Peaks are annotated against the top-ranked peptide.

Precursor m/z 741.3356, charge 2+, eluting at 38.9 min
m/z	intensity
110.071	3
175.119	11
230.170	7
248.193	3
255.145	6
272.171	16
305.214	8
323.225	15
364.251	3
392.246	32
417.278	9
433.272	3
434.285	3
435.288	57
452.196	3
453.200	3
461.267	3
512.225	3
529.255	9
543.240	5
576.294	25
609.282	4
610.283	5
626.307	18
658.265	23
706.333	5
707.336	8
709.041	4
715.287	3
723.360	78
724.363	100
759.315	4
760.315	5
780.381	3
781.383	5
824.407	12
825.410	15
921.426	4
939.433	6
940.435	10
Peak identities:
y1 175.119
y2-NH3 255.145
y2 272.171
intact tag 305.214
a1 364.251
b1 392.246
PPPC[Carbamidomethyl] internal 452.196
y4-NH3 512.225
y4 529.255
b2 543.240
y5-NH3 609.282
y5 626.307
b3 658.265
y6-NH3 706.333
y6 723.360
b4 759.315
y7 824.407
y8-H2O 921.426
y8 939.433
Possible identities:
#1 [TMTpro]-SC[Trioxidation]DTPPPC[Carbamidomethyl]PR (90%)
Modified residues: a TMTpro tag on the N-terminus, trioxidation on C2 and carbamidomethylation on C8; Molecular formula: C53[13C]7H97N15[15N]2O22S2; Calculated monoisotopic mass: 1480.6611 Da; Precursor mass error: -3.0 ppm; Explained intensity: 47%; Bond coverage: 8 of 9; Neutral mass: 1480.657 Da; Order taken from the database: P7-C8

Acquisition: The sample was taken from Homo sapiens. The protease used was trypsin. Data were collected with HCD fragmentation on Orbitrap Exploris 480.